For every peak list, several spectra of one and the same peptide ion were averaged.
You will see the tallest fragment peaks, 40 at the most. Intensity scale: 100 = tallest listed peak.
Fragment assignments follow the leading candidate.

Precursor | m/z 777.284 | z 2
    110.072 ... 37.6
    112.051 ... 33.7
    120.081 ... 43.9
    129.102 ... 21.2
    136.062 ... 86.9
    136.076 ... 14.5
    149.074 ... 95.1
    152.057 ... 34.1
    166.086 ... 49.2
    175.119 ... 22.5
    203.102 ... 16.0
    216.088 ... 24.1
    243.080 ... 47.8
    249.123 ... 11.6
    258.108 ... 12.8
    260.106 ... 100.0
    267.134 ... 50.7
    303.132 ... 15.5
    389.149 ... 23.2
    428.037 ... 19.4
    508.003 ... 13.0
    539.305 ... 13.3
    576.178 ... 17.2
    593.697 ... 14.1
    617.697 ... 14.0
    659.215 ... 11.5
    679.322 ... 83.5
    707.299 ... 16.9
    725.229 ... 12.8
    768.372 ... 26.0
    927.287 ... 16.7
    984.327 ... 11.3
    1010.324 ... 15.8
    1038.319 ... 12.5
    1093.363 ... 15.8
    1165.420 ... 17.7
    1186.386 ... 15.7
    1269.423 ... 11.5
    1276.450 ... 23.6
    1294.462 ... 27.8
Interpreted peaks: 166.086 (y1 +F), 267.134 (y2 +T), 707.299 (y6), 1165.420 (y9 +Y[+79.9663]TN), 1294.462 (y10 +E), 260.106 (b2 +MQ), 389.149 (b3 +E), 984.327 (b7), 1186.386 (b9 +SD), 593.697 (b9++), 249.123 (y2-H2O), 1276.450 (y10-H2O), 243.080 (b2-NH3), 1269.423 (b10-H2O), 203.102 (internal TT), 258.108 (internal QE), 110.072 (Imm-H), 120.081 (Imm-F), 136.076 (Imm-Y)
Leading candidate: MQEY[+79.9663]TNHSDTTF
P(correct): 98%
Modifications: phosphorylation on Y4
Elemental formula: C62H89N16O27PS
Share of listed intensity explained: 47%
Bond coverage: 7 of 11
Taxon: Escherichia coli

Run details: Sample organism: Escherichia coli. These are HCD spectra.